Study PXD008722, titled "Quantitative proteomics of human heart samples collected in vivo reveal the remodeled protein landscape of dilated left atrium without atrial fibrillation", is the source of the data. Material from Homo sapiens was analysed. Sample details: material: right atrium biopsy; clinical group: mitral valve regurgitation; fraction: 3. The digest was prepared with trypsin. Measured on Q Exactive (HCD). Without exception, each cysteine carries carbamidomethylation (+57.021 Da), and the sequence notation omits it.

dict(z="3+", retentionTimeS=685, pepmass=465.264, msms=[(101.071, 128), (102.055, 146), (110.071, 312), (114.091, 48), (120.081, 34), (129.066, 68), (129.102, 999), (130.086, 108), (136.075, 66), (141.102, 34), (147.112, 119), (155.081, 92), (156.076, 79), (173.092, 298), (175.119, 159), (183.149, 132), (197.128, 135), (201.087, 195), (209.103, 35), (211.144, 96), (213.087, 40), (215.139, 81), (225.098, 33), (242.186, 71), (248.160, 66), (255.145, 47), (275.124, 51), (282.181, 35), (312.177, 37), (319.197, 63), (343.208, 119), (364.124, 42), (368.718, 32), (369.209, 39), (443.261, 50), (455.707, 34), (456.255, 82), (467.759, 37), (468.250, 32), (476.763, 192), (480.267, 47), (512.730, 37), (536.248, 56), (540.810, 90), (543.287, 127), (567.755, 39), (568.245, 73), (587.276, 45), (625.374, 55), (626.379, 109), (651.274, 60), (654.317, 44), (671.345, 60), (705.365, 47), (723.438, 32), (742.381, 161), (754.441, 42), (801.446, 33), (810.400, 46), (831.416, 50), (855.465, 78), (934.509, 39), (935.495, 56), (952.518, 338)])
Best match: AEIKPLAQSHATK (confidence 50%); or AELKPLAQSHATK (confidence 50%)
Fragment matches, taking the likeliest candidate: 129.102 (y1-H2O); 952.518 (y9); 110.071 (imm. H); 173.092 (a2); 201.087 (b2); 476.763 (y9++); 742.381 (y7); 102.055 (imm. E); 183.149 (internal PL-CO); 101.071 (imm. Q); 543.287 (y5); 147.112 (y1); 130.086 (y1-NH3); 211.144 (internal PL); 540.810 (y10++); 456.255 (y4); 855.465 (y8); 242.186 (internal IK); 248.160 (y2); 319.197 (y3); 671.345 (y6); 935.495 (y9-NH3); 654.317 (y6-NH3); 934.509 (y9-H2O); 467.759 (y9-H2O++); 282.181 (internal PLA); 209.103 (internal HA); 225.098 (internal SH); 468.250 (y9-NH3++); 723.438 (b7)